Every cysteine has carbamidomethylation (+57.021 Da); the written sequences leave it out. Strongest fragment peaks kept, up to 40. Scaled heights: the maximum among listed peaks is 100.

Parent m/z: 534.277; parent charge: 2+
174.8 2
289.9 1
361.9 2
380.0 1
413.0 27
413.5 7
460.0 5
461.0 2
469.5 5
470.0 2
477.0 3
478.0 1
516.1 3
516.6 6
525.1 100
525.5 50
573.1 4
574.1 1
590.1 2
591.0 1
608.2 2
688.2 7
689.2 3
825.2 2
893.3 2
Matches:
1) ELHDLGIDR, 0.99
PTMs: none | Share of listed intensity explained: 70% | Cleavages seen: 7 of 8 | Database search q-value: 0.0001 | Neutral mass: 1066.539 Da | Stretches of unproven order: G6-I7
Matched peaks:
* 174.8 = y1
* 289.9 = y2
* 361.9 = b3-H2O
* 380.0 = b3
* 413.0 = y7++
* 460.0 = y4
* 461.0 = y4 M+1
* 469.5 = y8++
* 477.0 = b4-H2O
* 525.1 = precursor-H2O++
* 573.1 = y5
* 574.1 = y5 M+1
* 590.1 = b5-H2O
* 608.2 = b5
* 688.2 = y6
* 689.2 = y6 M+1
* 893.3 = b8

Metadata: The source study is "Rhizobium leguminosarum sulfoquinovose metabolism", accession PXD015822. In terms of species, the sample is from Rhizobium cf. leguminosarum. The sample: material: whole cell lysate; treatment: sulfoquinovose. enzyme=trypsin. Run on LTQ Orbitrap Elite, fragmented with CID. Fragment tolerance: 0.5 m/z.